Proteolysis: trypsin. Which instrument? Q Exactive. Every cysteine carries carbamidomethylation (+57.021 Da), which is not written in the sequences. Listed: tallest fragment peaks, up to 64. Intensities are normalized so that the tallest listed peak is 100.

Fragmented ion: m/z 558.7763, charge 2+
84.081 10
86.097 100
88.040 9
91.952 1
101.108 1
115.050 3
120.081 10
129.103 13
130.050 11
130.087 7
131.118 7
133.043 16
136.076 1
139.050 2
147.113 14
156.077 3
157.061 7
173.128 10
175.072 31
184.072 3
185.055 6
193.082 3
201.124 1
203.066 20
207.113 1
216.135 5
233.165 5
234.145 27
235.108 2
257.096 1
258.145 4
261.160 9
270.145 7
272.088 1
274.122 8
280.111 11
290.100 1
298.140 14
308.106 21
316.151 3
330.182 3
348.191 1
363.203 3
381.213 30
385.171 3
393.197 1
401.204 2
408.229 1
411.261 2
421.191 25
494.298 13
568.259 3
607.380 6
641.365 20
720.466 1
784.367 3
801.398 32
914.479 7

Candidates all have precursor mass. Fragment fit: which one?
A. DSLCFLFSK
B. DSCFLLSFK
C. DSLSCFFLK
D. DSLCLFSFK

Candidate A, DSLCFLFSK. Matched b and y ions by option: 10 for A, 6 for B, 6 for C and 8 for D.

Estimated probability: 0.99
Fragment ions:
86.097,imm L/I
801.398,y6
175.072,a2
381.213,y3
234.145,y2
421.191,int LCF
308.106,int CF
203.066,b2
641.365,y5
133.043,imm C(cam)
147.113,y1
298.140,b3-H2O
494.298,y4
129.103,y1-H2O
280.111,int CF-CO
120.081,imm F
173.128,int SL-CO
84.081,imm K-NH3
261.160,int FL
88.040,a1
274.122,int LC
130.087,y1-NH3
914.479,y7
185.055,b2-H2O
216.135,y2-H2O
233.165,int FL-CO
784.367,y6-NH3
316.151,b3
330.182,int LFS-H2O
568.259,int CFLF
363.203,y3-H2O
235.108,int FS
401.204,y6²⁺
201.124,int SL
207.113,int FS-CO
408.229,int FLF
348.191,int LFS
101.108,imm K